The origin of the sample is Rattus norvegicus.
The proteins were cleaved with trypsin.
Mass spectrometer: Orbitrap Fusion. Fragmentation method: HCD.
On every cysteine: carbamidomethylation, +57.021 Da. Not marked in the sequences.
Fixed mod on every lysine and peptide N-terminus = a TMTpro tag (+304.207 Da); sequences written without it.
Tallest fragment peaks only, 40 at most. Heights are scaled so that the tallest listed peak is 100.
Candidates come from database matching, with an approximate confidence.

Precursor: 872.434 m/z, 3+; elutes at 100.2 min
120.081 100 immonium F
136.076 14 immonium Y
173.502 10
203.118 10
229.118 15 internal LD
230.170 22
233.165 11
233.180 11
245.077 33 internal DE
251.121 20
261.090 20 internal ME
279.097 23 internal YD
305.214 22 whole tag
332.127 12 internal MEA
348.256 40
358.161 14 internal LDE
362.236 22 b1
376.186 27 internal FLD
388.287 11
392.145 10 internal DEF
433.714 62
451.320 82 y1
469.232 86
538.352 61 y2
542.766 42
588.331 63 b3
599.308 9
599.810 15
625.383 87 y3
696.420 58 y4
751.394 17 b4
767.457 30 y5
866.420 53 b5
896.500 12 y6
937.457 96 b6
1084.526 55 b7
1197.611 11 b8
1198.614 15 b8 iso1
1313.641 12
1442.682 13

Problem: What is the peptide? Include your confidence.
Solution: GPEYDAFLDEFMEAASSK
Match confidence: near certain
Other possibilities: none

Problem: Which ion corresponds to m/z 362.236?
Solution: Assignment for m/z 362.236: b1, i.e. the first residue (G), charge 1+.

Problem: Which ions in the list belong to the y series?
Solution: y1, y2, y3, y4, y5 and y6.

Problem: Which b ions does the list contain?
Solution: b1, b3, b4, b5, b6, b7 and b8.

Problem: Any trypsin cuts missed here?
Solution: No.